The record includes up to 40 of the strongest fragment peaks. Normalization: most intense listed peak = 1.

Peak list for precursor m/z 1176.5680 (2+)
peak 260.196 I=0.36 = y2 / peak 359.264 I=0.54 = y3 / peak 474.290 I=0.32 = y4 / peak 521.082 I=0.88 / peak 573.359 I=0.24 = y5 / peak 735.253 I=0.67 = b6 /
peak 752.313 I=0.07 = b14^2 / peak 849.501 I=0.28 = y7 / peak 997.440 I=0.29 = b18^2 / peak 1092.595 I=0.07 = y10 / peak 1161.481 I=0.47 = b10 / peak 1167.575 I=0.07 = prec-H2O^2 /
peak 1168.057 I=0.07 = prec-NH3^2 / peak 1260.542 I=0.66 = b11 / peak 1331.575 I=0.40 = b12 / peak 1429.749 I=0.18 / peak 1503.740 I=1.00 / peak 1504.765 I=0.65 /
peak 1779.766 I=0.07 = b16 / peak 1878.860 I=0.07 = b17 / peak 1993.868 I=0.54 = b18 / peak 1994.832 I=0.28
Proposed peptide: MC(+57.02)GRDDQQGIVAGDYIVDVLK (prob. 90%)
Modified residues: carbamidomethylation on C2
Elemental formula: C99H162N28O34S2
Calculated monoisotopic mass: 2351.1250 Da
Precursor error: -1.5 ppm
Cleavages seen: 9 of 20
From protein: Branched-chain amino acid ABC transporter, periplasmic amino acid-binding protein (BraC-like) (PP_4867, Q88DF8)
Residues: 144-164
Species: Pseudomonas putida
Order not fixed by the main ion series: M1-D6, Q7-I10, G13-D14, Y15-I16, L20-K21

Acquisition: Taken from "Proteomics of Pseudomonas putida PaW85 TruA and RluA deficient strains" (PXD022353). Sample origin: Pseudomonas putida KT2440. Experimental condition: strain: PaW85 (KT2440 isogenic); material: whole cells; genotype: rluA deletion; medium: M9 glucose + casamino acids; time: mid-log phase. enzyme=trypsin. Data were collected on LTQ Orbitrap XL.